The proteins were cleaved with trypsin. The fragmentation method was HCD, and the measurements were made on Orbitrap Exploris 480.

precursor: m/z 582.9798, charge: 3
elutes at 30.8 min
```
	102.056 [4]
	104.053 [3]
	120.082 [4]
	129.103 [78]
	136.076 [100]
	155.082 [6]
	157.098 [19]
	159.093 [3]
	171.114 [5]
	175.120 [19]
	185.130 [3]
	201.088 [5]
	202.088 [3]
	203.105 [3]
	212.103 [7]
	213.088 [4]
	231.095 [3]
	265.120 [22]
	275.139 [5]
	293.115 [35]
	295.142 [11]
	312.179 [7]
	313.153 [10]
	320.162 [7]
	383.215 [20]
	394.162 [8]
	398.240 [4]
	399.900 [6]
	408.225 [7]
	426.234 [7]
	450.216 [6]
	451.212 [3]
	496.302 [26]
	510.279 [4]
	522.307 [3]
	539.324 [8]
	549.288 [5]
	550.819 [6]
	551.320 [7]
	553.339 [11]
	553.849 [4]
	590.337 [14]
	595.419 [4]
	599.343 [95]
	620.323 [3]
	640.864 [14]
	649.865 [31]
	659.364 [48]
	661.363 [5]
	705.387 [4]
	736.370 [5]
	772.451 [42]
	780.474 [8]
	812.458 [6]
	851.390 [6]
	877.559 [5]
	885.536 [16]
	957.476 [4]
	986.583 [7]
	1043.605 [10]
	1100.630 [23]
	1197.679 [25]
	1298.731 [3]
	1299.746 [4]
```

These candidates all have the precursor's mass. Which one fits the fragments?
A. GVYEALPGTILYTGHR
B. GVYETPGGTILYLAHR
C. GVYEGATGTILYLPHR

B: GVYETPGGTILYLAHR. Ion types: b and y; matched: 6 for A, 18 for B and 7 for C.

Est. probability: 0.99
Assigned peaks: 102.056: Imm-E, 129.103: a2, 136.076: Imm-Y, 155.082: int. PG, 157.098: b2, 175.120: y1, 185.130: int. LA, 212.103: int. PGG, 265.120: int. YE-CO, 293.115: int. YE, 312.179: y2, 313.153: int. TPGG, 320.162: b3, 383.215: y3, 394.162: int. YET, 426.234: int. PGGTI, 496.302: y4, 522.307: y9++, 539.324: int. PGGTIL, 550.819: y10++, 551.320: y10++ M+1, 590.337: y11-H2O++, 599.343: y11++, 640.864: y12-H2O++, 649.865: y12++, 659.364: y5, 705.387: y13-H2O++, 772.451: y6, 885.536: y7, 957.476: b10-H2O, 986.583: y8, 1043.605: y9, 1100.630: y10, 1197.679: y11, 1298.731: y12